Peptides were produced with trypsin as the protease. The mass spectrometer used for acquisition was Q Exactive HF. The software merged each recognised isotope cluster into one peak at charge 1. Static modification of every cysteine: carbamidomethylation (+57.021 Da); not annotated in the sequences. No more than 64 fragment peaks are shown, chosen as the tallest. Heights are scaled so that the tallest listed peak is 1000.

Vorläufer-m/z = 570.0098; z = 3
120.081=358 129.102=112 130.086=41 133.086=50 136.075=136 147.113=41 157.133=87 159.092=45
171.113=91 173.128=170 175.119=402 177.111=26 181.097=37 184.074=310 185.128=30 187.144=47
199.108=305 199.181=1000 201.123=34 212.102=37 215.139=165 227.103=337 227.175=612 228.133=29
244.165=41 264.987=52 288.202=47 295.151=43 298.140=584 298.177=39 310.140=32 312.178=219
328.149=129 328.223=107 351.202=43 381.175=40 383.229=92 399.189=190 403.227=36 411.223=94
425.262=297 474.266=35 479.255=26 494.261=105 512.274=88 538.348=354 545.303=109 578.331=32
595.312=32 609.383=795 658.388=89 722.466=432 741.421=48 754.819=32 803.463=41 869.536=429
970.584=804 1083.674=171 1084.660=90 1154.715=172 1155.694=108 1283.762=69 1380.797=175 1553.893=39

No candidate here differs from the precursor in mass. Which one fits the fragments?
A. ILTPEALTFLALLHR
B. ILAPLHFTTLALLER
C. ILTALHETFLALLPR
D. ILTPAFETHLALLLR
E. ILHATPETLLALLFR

(A)
Compare the matched b and y ions: 15 for A, 3 for B, 5 for C, 7 for D and 3 for E.

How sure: very high, 99%
Matched peaks:
- y1, 175.119
- y2, 312.178
- y3, 425.262
- y4, 538.348
- y5, 609.383
- y6, 722.466
- y7, 869.536
- y8, 970.584
- y9, 1083.674
- y10, 1154.715
- y12, 1380.797
- y13++, 741.421
- b2, 227.175
- b3, 328.223
- b12, 1283.762
- y2-NH3, 295.151
- a2, 199.181
- int AL-CO, 157.133
- int TP-CO, 171.113
- int TP-H2O, 181.097
- int AL, 185.128
- int LT-CO, 187.144
- int TP, 199.108
- int LT, 215.139
- int PE, 227.103
- int PEA, 298.140
- int TPE-H2O, 310.140
- int TPE, 328.149
- int TPEA, 399.189
- int PEAL, 411.223
- int PEALT, 512.274
- immonium F, 120.081